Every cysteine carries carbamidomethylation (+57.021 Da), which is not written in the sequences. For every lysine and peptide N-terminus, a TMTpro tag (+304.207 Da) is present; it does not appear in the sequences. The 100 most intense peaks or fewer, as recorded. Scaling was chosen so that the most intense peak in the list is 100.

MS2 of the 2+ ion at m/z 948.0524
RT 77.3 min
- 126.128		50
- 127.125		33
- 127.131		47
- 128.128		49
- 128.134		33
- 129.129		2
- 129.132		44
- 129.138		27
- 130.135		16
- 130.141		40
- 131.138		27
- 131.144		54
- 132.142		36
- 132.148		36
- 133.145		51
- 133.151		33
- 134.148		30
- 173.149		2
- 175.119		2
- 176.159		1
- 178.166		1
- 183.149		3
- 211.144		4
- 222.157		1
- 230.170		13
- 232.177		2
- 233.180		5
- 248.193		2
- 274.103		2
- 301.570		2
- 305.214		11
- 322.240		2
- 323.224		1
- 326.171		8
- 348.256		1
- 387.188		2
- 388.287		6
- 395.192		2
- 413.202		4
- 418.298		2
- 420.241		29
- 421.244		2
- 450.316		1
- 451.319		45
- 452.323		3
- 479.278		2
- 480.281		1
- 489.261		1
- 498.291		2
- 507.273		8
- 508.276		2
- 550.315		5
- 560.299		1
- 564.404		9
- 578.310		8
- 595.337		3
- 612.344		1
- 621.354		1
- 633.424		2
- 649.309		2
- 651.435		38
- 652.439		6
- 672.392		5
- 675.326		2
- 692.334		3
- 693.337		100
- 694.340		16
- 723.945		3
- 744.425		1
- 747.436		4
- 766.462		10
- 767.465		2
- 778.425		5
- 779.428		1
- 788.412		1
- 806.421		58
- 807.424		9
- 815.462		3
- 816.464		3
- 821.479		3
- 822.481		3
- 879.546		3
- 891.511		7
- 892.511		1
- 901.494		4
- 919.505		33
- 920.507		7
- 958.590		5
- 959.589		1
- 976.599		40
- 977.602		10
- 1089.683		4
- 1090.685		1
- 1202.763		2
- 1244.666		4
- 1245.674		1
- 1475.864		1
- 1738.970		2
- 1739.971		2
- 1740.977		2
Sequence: DSADLLPLDSLK
Assignment confidence: firm
Modified residues: only the fixed ones | Elemental formula: C72[13C]14H145N15[15N]4O27 | Monoisotopic mass: 1894.0908 Da | Intensity explained: 93% | Backbone bonds with an ion: 11 of 11 | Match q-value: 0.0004 | Species: Rattus norvegicus | Precursor neutral mass: 1894.090 Da | Order taken from the database: none
Peak labels:
b4: 693.337
b5: 806.421
reporter: 131.144
reporter: 133.145
reporter: 126.128
reporter: 128.128
reporter: 127.131
y1: 451.319
reporter: 129.132
y6: 976.599
reporter: 130.141
y3: 651.435
reporter: 132.148
reporter: 132.142
b6: 919.505
reporter: 127.125
reporter: 128.134
reporter: 133.151
reporter: 134.148
b1: 420.241
reporter: 131.138
reporter: 129.138
b4 M+1: 694.340
reporter: 130.135
cleaved tag: 305.214
y4: 766.462
y6 M+1: 977.602
b5 M+1: 807.424
y2: 564.404
internal PLD: 326.171
b2: 507.273
b3: 578.310
a6: 891.511
b6 M+1: 920.507
y3 M+1: 652.439
a5: 778.425
y6-H2O: 958.590
a3: 550.315
y7: 1089.683
internal PLDS: 413.202
internal LP: 211.144
b6-H2O: 901.494
b9: 1244.666
y1 M+1: 452.323
y5: 879.546
internal LP-CO: 183.149
y8: 1202.763
b2 M+1: 508.276
internal SAD: 274.103
b4-H2O: 675.326
y4 M+1: 767.465
reporter: 129.129
y3-H2O: 633.424
b1 M+1: 421.244
a2: 479.278
internal SADL: 387.188
b9 M+1: 1245.674
y11: 1475.864
y6-H2O M+1: 959.589
y7 M+1: 1090.685
b5-H2O: 788.412
b3-H2O: 560.299
b2-H2O: 489.261
a5 M+1: 779.428
a6 M+1: 892.511

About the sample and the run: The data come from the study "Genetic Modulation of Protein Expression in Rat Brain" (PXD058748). Sample: Rattus norvegicus. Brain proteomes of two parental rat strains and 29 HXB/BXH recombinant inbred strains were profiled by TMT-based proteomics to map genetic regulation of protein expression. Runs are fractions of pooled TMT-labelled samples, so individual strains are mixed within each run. The sample: material: whole brain. The digest was prepared with trypsin. Spectra from Orbitrap Fusion, fragmentation method HCD.